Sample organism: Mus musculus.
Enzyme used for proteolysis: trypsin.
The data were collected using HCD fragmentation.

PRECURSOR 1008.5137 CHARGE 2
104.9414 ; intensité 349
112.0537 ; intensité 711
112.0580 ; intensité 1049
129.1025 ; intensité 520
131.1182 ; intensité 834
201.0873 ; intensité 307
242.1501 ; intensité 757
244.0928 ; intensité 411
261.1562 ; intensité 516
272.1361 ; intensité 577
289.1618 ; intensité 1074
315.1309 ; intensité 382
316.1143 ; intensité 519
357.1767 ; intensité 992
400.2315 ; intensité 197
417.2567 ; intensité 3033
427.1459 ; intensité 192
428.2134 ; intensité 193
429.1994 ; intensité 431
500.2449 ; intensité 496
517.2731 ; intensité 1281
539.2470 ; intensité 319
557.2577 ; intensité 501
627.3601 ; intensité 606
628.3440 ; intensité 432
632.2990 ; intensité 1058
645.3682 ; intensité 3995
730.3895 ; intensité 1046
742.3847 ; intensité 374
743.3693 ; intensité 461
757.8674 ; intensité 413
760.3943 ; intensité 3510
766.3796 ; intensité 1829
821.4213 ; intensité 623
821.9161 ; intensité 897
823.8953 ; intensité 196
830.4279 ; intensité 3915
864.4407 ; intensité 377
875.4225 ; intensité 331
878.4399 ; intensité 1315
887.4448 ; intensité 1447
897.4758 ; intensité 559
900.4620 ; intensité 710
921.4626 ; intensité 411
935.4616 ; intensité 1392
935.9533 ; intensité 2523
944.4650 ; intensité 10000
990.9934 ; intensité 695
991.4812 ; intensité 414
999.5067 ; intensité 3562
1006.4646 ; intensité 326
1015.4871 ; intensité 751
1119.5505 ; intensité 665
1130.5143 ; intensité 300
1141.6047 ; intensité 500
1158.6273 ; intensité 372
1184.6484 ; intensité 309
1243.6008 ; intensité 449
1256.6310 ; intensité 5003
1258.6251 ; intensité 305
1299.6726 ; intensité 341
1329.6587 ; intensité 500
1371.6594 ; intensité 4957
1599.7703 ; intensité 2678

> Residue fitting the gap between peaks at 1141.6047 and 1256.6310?
Gap of 115.0263 observed, consistent with residue mass 115.0269 for aspartate (D).

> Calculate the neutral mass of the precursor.
Neutral mass = 2 × (m/z − 1.00728) = 2015.013 Da.

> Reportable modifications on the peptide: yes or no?
None.

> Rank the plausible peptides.
LQDAEIARLMDDLDRNK
Probability: 99%
Next best: n/a

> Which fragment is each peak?
* 129.1025 = y1-H2O
* 201.0873 = internal AE
* 242.1501 = b2
* 244.0928 = internal QD
* 261.1562 = y2
* 272.1361 = internal DR
* 315.1309 = internal QDA
* 316.1143 = internal DAE
* 357.1767 = b3
* 400.2315 = y3-NH3
* 417.2567 = y3
* 428.2134 = b4
* 429.1994 = internal DAEI
* 500.2449 = internal DLDR
* 539.2470 = b5-H2O
* 557.2577 = b5
* 627.3601 = y5-H2O
* 628.3440 = y5-NH3
* 645.3682 = y5
* 730.3895 = y12 2+
* 742.3847 = y6-H2O
* 743.3693 = y6-NH3
* 760.3943 = y6
* 821.4213 = y14-H2O 2+
* 821.9161 = y14-NH3 2+
* 830.4279 = y14 2+
* 875.4225 = y7
* 878.4399 = b15 2+
* 897.4758 = b8
* 935.4616 = b16 2+
* 999.5067 = precursor-H2O 2+
* 1006.4646 = y8
* 1119.5505 = y9
* 1141.6047 = b10
* 1256.6310 = b11
* 1258.6251 = y10-NH3
* 1329.6587 = y11-NH3
* 1371.6594 = b12
* 1599.7703 = b14

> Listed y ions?
y2, y3, y5, y6, y7, y8, y9, y12 and y14.

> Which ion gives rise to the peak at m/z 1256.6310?
What appears at m/z 1256.6310 is b11, namely the first 11 residues (LQDAEIARLMD), charge 1+.

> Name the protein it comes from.
Protein S100-A6 (S100a6, P14069), residues 48 to 64.

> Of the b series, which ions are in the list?
b2, b3, b4, b5, b8, b10, b11, b12, b14, b15 and b16.